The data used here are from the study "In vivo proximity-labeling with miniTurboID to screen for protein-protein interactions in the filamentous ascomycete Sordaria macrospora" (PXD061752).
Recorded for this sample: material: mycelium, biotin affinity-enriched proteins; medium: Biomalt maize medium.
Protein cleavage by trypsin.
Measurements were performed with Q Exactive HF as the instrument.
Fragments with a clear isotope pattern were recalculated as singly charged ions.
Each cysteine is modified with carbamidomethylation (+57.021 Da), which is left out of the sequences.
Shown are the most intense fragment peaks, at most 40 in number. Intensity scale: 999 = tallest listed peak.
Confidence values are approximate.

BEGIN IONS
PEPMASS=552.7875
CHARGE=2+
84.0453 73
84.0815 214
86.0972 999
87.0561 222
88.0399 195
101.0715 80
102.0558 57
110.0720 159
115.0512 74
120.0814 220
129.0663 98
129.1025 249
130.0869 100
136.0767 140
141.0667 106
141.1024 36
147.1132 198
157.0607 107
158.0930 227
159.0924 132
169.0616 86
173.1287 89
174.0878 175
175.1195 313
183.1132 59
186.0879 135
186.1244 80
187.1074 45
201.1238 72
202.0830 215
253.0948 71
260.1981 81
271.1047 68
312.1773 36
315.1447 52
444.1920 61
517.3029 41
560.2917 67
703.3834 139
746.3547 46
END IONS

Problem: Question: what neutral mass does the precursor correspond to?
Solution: 1103.560 Da = 2 × (m/z − 1.00728).

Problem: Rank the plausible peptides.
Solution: NSSIWQELK
Reliability: firm, 99%

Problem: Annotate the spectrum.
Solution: 84.0453 imm(E-H2O) | 84.0815 imm(K-NH3) | 86.0972 imm(L/I) | 87.0561 a1 | 101.0715 imm(Q) | 102.0558 imm(E) | 129.1025 y1-H2O | 130.0869 y1-NH3 | 147.1132 y1 | 159.0924 imm(W) | 173.1287 internal SI-CO | 174.0878 a2 | 183.1132 internal SI-H2O | 201.1238 internal SI | 202.0830 b2 | 260.1981 y2 | 271.1047 b3-H2O | 315.1447 internal WQ | 444.1920 internal WQE | 517.3029 y4 | 703.3834 y5